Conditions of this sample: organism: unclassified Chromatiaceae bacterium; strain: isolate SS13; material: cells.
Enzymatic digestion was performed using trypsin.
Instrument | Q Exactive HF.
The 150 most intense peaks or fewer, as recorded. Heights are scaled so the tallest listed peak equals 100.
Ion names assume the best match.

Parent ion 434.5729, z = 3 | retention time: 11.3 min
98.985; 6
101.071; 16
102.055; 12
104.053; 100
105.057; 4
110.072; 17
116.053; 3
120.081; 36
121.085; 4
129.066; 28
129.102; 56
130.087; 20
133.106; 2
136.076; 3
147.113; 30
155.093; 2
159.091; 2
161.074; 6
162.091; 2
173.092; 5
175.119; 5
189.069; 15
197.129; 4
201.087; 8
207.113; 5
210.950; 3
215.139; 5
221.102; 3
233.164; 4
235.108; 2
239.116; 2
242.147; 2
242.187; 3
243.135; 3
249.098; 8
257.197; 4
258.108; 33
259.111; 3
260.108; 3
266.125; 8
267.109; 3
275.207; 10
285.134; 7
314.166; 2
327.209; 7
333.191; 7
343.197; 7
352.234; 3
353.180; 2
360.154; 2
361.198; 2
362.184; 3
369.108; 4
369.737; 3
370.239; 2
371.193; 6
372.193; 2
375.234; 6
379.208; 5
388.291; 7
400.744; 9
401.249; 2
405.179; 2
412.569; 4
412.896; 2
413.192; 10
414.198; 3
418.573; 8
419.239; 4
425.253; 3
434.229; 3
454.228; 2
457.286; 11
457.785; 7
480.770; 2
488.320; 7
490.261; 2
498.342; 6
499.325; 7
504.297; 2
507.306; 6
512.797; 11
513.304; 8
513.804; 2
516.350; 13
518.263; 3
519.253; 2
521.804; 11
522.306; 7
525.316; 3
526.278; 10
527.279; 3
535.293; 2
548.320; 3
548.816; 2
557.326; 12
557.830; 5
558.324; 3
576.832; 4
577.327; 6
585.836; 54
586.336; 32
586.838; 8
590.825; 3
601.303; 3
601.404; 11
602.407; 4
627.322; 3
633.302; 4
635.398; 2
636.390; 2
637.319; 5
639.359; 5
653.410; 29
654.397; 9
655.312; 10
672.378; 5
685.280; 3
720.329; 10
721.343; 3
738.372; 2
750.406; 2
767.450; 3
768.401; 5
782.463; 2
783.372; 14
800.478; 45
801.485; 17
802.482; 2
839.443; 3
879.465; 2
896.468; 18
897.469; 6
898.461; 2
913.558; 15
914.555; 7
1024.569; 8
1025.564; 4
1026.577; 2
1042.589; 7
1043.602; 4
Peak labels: 101.071 = imm(Q); 102.055 = imm(E); 104.053 = imm(M); 105.057 = imm(M) isotope; 110.072 = imm(H); 120.081 = imm(F); 121.085 = imm(F) isotope; 129.066 = int(GA); 129.102 = y1-H2O; 130.087 = y1-NH3; 147.113 = y1; 161.074 = a2; 173.092 = int(AE-CO); 189.069 = b2; 201.087 = int(AE); 215.139 = int(EI-CO); 242.187 = int(LK); 243.135 = int(EI); 257.197 = y2-H2O; 258.108 = int(GAE); 259.111 = int(GAE) isotope; 260.108 = b3; 266.125 = int(HQ); 275.207 = y2; 285.134 = int(FH); 327.209 = y5++; 371.193 = int(GAEI); 372.193 = int(GAEI) isotope; 379.208 = int(HQL); 388.291 = y3; 400.744 = y6++; 401.249 = y6++ isotope; 413.192 = int(FHQ); 414.198 = int(FHQ) isotope; 457.286 = y7++; 457.785 = y7++ isotope; 498.342 = y4-H2O; 499.325 = y4-NH3; 507.306 = int(HQLK); 512.797 = y8-H2O++; 513.304 = y8-H2O++ isotope; 513.804 = y8-H2O++ 2nd isotope; 516.350 = y4; 521.804 = y8++; 522.306 = y8++ isotope; 526.278 = int(IFHQ); 527.279 = int(IFHQ) isotope; 548.320 = y9-H2O++; 548.816 = y9-H2O++ isotope; 557.326 = y9++; 557.830 = y9++ isotope; 576.832 = y10-H2O++; 577.327 = y10-NH3++; 585.836 = y10++; 586.336 = y10++ isotope; 586.838 = y10++ 2nd isotope; 636.390 = y5-NH3; 653.410 = y5; 800.478 = y6; 801.485 = y6 isotope; 802.482 = y6 2nd isotope; 913.558 = y7; 914.555 = y7 isotope
Assignment: MGAEIFHQLKK
Confidence: near certain
Mods: none
Elemental formula: C59H96N16O15S
Calculated mass: 1300.6962 Da
Error: +0.5 ppm
Share of listed intensity explained: 72%
Cleavages seen: 10 of 10
Precursor neutral mass: 1300.697 Da